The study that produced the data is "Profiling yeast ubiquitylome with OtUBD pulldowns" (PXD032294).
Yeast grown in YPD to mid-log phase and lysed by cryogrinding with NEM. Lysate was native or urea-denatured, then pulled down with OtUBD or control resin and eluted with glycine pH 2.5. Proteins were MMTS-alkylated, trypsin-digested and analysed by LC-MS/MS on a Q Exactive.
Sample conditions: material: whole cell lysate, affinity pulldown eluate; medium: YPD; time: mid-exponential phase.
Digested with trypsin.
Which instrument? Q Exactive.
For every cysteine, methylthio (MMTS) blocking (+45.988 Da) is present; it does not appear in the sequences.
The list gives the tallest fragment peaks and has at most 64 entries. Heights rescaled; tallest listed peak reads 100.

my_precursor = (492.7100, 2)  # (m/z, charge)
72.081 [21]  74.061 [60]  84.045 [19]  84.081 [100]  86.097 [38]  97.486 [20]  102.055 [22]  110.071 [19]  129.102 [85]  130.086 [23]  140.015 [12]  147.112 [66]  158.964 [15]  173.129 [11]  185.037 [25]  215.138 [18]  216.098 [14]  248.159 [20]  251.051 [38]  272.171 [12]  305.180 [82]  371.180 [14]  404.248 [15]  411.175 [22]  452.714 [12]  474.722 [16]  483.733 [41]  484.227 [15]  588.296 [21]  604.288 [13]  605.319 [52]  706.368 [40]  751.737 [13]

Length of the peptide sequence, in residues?
Number of residues: 9.

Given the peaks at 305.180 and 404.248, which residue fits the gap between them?
The observed gap, 99.068, agrees with the residue mass of valine (V), 99.068.

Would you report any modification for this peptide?
The answer is no.

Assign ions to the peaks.
y1+ = 147.112, y2+ = 248.159, y3+ = 305.180, y4+ = 404.248, y6+ = 605.319, y7+ = 706.368, y1-H2O+ = 129.102, y1-NH3+ = 130.086, y6-NH3+ = 588.296, a1+ = 102.055, a2+ = 251.051, int. TN = 216.098, immonium V = 72.081, immonium T = 74.061, immonium E-H2O = 84.045, immonium K-NH3 = 84.081

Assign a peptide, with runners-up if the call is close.
ECTNSVGTK, 99%